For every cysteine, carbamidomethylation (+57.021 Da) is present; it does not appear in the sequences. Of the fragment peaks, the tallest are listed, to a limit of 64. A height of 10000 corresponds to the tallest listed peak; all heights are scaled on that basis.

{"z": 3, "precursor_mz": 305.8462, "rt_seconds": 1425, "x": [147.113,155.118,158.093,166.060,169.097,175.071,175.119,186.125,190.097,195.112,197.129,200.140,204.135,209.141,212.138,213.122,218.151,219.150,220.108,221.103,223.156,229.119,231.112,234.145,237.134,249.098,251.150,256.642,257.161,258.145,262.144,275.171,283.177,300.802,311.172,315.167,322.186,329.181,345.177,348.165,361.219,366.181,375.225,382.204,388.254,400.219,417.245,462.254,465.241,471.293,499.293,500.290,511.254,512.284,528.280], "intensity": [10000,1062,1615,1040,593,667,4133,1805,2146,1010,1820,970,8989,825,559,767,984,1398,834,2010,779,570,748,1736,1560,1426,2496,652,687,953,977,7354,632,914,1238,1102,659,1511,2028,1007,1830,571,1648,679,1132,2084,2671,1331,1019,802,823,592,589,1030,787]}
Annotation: 147.113 = y1+, 204.135 = y2+, 275.171 = y3+, 388.254 = y4+, 200.140 = b2+, 329.181 = b3+, 400.219 = b4+, 528.280 = b5+, 186.125 = y2-H2O+, 257.161 = y3-H2O+, 258.145 = y3-NH3+, 499.293 = y5-NH3+, 311.172 = b3-H2O+, 382.204 = b4-H2O+, 511.254 = b5-NH3+
Top hit: KAEAQIAGK
P(correct): 99%
Other possibilities: none in contention
Modified residues: none | Molecular formula: C39H70N12O13 | Measured neutral mass: 914.517 Da | Order taken from the database: K1-A2

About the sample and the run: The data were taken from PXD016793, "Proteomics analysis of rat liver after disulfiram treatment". The sample was prepared from Rattus norvegicus. The sample: strain: Sprague-Dawley; material: liver; treatment: none (standard diet alone); dose: 0 mg/kg body weight; medium: standard diet; time: 12 weeks. The digestion used trypsin. The fragmentation method was HCD, and the measurements were made on Q Exactive.